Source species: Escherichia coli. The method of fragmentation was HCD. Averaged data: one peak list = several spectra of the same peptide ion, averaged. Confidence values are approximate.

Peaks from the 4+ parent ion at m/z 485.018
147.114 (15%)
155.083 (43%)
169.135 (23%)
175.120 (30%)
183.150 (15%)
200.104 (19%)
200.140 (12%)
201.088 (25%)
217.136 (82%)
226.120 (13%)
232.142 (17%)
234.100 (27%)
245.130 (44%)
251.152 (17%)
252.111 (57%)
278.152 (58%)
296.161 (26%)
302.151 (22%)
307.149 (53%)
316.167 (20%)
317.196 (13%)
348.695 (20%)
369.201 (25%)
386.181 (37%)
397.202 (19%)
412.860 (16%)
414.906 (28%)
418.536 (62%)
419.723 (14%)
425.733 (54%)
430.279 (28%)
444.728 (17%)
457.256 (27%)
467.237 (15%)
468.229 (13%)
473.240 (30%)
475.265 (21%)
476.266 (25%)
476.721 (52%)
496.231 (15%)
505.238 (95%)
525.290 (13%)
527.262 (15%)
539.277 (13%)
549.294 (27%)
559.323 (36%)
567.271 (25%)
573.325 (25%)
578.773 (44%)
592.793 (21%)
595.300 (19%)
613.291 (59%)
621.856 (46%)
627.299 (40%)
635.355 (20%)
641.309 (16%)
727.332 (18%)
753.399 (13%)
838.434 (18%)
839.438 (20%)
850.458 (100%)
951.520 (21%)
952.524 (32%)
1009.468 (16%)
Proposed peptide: GGHPFAKPPVVPGHEIAAR
Reliability: 99%
Alternatives: nothing close
Mods: none
Elemental formula: C89H137N27O22
Calculated mass: 1936.0431 Da
Bond coverage: 13 of 18
Order taken from the database: G1-H3, P4-F5, P9-V10
What each peak is:
850.458,y8
252.111,b3
425.733,y8++
621.856,y12++
559.323,y5
175.120,y1
430.279,y4
414.906,y12+++
234.100,b3-H2O
567.271,b6
573.325,y11++
475.265,y9++
348.695,y6++
316.167,int PFA
496.231,b5
539.277,a6
317.196,y3
753.399,y7